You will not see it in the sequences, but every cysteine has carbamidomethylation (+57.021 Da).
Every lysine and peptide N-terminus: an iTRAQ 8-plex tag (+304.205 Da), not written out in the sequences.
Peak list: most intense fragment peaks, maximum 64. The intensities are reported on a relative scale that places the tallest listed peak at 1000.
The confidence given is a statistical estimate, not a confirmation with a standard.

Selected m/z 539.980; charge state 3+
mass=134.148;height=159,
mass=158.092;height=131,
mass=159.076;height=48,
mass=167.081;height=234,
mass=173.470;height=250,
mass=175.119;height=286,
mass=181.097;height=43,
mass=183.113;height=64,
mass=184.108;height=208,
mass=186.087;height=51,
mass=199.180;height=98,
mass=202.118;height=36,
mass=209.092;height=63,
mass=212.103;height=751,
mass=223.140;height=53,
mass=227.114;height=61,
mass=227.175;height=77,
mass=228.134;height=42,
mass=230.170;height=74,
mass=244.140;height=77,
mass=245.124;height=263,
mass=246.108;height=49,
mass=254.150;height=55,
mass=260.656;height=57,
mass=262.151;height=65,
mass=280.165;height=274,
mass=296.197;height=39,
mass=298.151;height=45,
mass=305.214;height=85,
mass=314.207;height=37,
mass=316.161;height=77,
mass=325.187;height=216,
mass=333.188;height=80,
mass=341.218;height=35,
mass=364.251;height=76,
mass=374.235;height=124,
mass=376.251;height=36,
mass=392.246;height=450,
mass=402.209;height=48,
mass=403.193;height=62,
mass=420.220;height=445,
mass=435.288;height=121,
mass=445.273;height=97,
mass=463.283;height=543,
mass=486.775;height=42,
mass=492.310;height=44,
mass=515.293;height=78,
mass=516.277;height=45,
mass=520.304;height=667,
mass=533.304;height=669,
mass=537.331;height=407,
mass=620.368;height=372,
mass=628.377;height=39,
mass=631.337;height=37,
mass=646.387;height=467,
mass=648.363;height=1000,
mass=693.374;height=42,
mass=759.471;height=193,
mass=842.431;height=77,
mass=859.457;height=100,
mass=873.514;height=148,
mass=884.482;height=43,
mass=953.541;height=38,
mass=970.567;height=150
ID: SAGQPNLLLSASR (confident)
Molecular formula: C62[13C]7H120N21[15N]O22
Calculated mass: 1616.9153 Da
Explained intensity: 80%
Cleavages seen: 12 of 12
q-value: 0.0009
Species: Saccharomyces cerevisiae
Peptide ends: one end was not made by the enzyme
Annotated peaks: [(158.092, "y(1)-17"), (159.076, "SA internal"), (175.119, "y(1)"), (184.108, "PN-28 internal"), (186.087, "GQ internal"), (199.180, "LL-28 internal"), (212.103, "PN internal"), (227.175, "LL internal"), (228.134, "NL internal"), (244.140, "y(2)-18"), (245.124, "y(2)-17"), (246.108, "SAS internal"), (262.151, "y(2)"), (296.197, "LLS-18 internal"), (305.214, "tag ion"), (314.207, "LLS internal"), (316.161, "y(3)-17"), (325.187, "PNL internal"), (333.188, "y(3)"), (341.218, "NLL internal"), (364.251, "a(1)"), (392.246, "b(1)"), (402.209, "y(4)-18"), (403.193, "y(4)-17"), (420.220, "y(4)"), (435.288, "a(2)"), (445.273, "b(2)-18"), (463.283, "b(2)"), (492.310, "a(3)"), (515.293, "y(5)-18"), (516.277, "y(5)-17"), (520.304, "b(3)"), (533.304, "y(5)"), (620.368, "a(4)"), (628.377, "y(6)-18"), (631.337, "b(4)-17"), (646.387, "y(6)"), (648.363, "b(4)"), (759.471, "y(7)"), (842.431, "b(6)-17"), (859.457, "b(6)"), (873.514, "y(8)"), (953.541, "y(9)-17"), (970.567, "y(9)")]

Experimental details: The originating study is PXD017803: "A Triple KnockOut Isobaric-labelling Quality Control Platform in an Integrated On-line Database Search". The sample under study is from Saccharomyces cerevisiae. The peptides result from digestion with trypsin. The technique used to fragment the peptides was HCD.